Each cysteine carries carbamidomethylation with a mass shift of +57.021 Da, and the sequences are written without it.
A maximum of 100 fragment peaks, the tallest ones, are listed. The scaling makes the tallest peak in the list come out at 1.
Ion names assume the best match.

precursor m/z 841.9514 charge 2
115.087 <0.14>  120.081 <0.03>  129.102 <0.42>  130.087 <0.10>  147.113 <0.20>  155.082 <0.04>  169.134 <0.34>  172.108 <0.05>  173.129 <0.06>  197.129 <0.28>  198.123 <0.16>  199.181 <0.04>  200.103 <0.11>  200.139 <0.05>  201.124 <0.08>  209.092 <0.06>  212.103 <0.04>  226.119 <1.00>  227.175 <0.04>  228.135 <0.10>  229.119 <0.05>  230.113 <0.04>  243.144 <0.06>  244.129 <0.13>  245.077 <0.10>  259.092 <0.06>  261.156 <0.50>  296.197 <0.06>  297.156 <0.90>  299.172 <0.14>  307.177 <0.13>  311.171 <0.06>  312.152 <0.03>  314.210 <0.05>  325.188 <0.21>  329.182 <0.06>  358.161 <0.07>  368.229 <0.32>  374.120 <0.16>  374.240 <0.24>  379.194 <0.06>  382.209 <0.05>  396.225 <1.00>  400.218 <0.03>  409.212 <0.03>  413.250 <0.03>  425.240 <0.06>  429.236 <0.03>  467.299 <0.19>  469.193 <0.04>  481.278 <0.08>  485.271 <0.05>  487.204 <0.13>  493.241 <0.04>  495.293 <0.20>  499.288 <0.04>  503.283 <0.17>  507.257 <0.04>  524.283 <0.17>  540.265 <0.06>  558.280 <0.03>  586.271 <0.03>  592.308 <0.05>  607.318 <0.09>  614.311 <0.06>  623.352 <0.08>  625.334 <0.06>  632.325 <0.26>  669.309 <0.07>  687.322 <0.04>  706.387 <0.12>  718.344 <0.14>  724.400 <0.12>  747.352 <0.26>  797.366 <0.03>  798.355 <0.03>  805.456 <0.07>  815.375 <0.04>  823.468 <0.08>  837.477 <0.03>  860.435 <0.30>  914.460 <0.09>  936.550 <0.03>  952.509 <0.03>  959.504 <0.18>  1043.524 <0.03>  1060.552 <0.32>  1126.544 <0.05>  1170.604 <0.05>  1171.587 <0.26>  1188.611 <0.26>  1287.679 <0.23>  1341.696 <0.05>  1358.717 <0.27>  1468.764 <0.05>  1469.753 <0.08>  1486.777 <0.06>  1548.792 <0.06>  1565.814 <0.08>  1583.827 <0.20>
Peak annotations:
  147.113 y1+ +K
  261.156 y2+ +N
  374.240 y3+ +L
  503.283 y4+ +E
  632.325 y5+ +E
  747.352 y6+ +D
  860.435 y7+ +I
  959.504 y8+ +V
  1060.552 y9+ +T
  1188.611 y10+ +Q
  1287.679 y11+ +V
  1358.717 y12+ +A
  1486.777 y13+ +Q
  1583.827 y14+ +P
  197.129 b2+ +VP
  325.188 b3+ +Q
  396.225 b4+ +A
  495.293 b5+ +V
  623.352 b6+ +Q
  724.400 b7+ +T
  823.468 b8+ +V
  936.550 b9+ +I
  129.102 y1-H2O+
  130.087 y1-NH3+
  243.144 y2-H2O+
  244.129 y2-NH3+
  485.271 y4-H2O+
  614.311 y5-H2O+
  1043.524 y9-NH3+
  1170.604 y10-H2O+
  1171.587 y10-NH3+
  1341.696 y12-NH3+
  1468.764 y13-H2O+
  1469.753 y13-NH3+
  1565.814 y14-H2O+
  307.177 b3-H2O+
  379.194 b4-NH3+
  706.387 b7-H2O+
  805.456 b8-H2O+
  169.134 a2+
  368.229 a4+
  467.299 a5+
  172.108 QA-CO internal
  173.129 TV-CO internal
  198.123 PQ-CO internal
  200.103 QA internal
  200.139 VQ-CO internal
  201.124 TV internal
  212.103 QT-H2O internal
  226.119 PQ internal
  228.135 VQ internal
  229.119 ID internal
  230.113 QT internal
  245.077 DE internal
  259.092 EE internal
  296.197 TVI-H2O internal
  297.156 PQA internal
  299.172 QAV internal
  311.171 VQT-H2O internal
  314.210 TVI internal
  329.182 VQT internal
  358.161 IDE internal
  374.120 DEE internal
  400.218 AVQT internal
  429.236 TVID internal
  487.204 IDEE internal
  524.283 PQAVQ internal
  625.334 PQAVQT internal
Best candidate: VPQAVQTVIDEELNK
Conf.: 0.99
Elemental formula: C73H123N19O26
Calculated mass: 1681.8887 Da
Matched intensity: 88%
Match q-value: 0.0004

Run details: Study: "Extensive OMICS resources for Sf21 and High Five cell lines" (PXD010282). Organisms in this study: Spodoptera frugiperda and Trichoplusia ni. Experimental condition: strain: Sf21; material: cells; extract: tryptic peptides, high pH reversed-phase prefractionated; method: MaxQuant Andromeda peak list, HCD FTMS. Cleaved with trypsin. Charge deconvolution was applied to those fragments whose charge was readable.